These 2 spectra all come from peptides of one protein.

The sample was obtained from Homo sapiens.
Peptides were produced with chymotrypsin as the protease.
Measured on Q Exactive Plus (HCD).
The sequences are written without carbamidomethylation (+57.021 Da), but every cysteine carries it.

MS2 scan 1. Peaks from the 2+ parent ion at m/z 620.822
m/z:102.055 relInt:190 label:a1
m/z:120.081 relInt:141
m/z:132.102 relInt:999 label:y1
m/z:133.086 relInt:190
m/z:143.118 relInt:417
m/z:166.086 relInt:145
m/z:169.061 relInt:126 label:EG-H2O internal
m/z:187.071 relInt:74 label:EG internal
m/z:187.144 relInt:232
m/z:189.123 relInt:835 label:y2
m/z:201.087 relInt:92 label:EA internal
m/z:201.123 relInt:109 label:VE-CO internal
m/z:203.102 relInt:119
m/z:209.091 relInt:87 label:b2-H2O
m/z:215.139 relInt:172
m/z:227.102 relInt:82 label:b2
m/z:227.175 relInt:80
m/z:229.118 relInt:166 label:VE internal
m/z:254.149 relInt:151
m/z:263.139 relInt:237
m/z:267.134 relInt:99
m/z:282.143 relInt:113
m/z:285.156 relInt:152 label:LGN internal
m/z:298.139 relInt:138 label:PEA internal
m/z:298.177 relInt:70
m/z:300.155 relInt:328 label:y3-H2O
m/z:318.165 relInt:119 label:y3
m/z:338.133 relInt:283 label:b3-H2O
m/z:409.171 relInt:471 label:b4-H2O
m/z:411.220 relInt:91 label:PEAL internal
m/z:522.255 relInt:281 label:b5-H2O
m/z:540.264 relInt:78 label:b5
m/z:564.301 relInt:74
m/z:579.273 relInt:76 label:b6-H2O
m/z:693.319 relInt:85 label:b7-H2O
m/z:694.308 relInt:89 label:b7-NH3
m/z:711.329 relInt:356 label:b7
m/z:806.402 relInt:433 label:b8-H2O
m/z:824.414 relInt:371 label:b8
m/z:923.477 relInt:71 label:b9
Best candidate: EPEALGNLVEGL
Estimated probability: 99%
Alternative assignments: nothing close

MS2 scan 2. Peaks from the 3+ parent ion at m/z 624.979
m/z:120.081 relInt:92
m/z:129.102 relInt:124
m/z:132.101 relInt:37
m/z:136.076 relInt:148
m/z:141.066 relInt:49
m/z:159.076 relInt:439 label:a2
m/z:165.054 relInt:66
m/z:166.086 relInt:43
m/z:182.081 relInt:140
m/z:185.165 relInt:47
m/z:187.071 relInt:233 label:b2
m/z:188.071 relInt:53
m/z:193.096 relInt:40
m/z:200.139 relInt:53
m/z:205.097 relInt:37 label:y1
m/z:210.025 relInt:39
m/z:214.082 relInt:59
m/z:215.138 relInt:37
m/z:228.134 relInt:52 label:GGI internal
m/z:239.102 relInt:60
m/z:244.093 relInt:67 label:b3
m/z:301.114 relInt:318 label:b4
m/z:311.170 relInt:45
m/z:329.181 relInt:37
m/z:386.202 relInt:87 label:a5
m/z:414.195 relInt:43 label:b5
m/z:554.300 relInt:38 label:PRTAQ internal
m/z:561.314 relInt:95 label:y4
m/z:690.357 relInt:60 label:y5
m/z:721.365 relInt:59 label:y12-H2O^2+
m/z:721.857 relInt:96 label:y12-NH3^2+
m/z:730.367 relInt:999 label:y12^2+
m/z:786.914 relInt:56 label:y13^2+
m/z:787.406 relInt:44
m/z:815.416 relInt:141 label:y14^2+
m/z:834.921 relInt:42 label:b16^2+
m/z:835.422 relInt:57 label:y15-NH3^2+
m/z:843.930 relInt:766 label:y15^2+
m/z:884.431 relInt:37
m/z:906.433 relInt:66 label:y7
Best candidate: DAGGIPRTAQSEETRVW
Estimated probability: 99%
Alternative assignments: nothing close

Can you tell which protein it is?
Calcium/calmodulin-dependent protein kinase type II subunit alpha (CAMK2A, Q9UQM7).

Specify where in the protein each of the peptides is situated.
EPEALGNLVEGL (381-392), DAGGIPRTAQSEETRVW (439-455).

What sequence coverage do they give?
29 of its 478 residues (6%).